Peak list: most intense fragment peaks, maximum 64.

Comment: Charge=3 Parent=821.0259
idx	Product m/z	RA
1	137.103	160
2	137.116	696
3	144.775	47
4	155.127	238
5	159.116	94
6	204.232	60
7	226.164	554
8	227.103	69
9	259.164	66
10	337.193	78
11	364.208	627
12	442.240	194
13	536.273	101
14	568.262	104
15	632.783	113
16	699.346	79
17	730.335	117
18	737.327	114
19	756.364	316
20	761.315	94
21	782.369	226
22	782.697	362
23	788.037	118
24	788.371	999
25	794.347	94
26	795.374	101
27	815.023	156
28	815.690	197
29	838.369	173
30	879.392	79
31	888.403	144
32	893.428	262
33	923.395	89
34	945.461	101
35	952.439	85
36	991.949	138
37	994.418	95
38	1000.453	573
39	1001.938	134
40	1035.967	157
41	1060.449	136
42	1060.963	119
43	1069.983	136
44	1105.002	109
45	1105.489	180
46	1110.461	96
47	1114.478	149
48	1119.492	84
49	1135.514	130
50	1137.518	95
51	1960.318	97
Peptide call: K(+8.01)SAS(+79.97)PEVSEGHENQHGQESEAK(+8.01)
How sure: 0.80
Lower-ranked matches: K(+8.01)S(+79.97)ASPEVSEGHENQHGQESEAK(+8.01) (0.20)
Too few site-determining ions to place the modification firmly.
Protein: Ribonuclease H1 (RNASEH1, O60930)
Species: Homo sapiens
Precursor neutral mass: 2460.056 Da
Assigned peaks (first sequence): {"y1": 155.127, "y2": 226.164, "y4": 442.240, "y6": 699.346, "y7": 756.364, "y8": 893.428, "y10": 1135.514, "y10++": 568.262, "y11++": 632.783, "y14++": 794.347, "y18++": 1000.453, "y20++": 1119.492, "b10": 1060.449, "y1-H2O": 137.116, "y3-H2O": 337.193, "y18-NH3++": 991.949, "y20-H2O++": 1110.461, "b4-H3PO4": 364.208, "b21-H3PO4++": 1105.002, "parent-H3PO4+++": 788.371, "parent-H2O+++": 815.023, "internal PE": 227.103, "b21-H3PO4++ M+1": 1105.489}

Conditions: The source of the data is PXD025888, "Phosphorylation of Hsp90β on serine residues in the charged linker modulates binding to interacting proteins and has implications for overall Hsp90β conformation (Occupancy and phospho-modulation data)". Sample from Homo sapiens. Instrument used: Orbitrap Fusion.